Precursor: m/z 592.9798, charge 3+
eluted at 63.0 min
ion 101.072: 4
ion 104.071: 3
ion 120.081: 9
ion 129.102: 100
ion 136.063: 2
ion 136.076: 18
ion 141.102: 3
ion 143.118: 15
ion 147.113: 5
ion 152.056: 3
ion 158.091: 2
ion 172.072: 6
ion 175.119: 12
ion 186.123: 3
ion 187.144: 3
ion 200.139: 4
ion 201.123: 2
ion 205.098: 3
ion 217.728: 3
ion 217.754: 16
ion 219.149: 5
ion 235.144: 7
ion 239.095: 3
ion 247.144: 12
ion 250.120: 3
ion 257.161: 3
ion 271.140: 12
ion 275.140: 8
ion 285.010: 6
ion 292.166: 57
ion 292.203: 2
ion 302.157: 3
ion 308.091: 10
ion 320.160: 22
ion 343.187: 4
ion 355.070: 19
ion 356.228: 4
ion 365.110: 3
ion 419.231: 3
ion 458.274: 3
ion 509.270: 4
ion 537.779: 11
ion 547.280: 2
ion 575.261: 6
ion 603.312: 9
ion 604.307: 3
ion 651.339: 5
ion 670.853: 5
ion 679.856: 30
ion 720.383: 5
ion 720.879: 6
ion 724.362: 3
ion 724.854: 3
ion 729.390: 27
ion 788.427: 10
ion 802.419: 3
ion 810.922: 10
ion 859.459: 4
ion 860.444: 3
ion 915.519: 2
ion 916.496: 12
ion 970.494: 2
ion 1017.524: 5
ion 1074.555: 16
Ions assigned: y1 = 175.119, y5 = 603.312, y5++ = 302.157, y7 = 788.427, y8 = 859.459, y9 = 916.496, y10 = 1017.524, y10++ = 509.270, y11 = 1074.555, y11++ = 537.779, y13++ = 651.339, y14++ = 679.856, y15++ = 729.390, y16++ = 810.922, b2 = 320.160, b3 = 419.231, y1-NH3 = 158.091, y14-H2O++ = 670.853, y15-H2O++ = 720.383, y15-NH3++ = 720.879, y16-NH3++ = 802.419, a1 = 129.102, a2 = 292.166, int(GN) = 172.072, int(GK) = 186.123, int(AGK) = 257.161, int(VGN) = 271.140, imm Y = 136.076
Likeliest peptide: (+57.02)-VYVGNLGTGAGKGELER
ID confidence: 80%
Other contenders: nothing close
Observed mass: 1775.918 Da

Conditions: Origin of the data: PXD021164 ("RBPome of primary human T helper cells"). Origin (species): Homo sapiens. The sample: material: CD4+ T helper cells (TH0 culture); treatment: UV crosslinking; extract: oligo-dT RNA interactome capture eluate, RNase treated. Protein digestion was performed with trypsin. Precursors were fragmented using HCD; instrument: Q Exactive HF.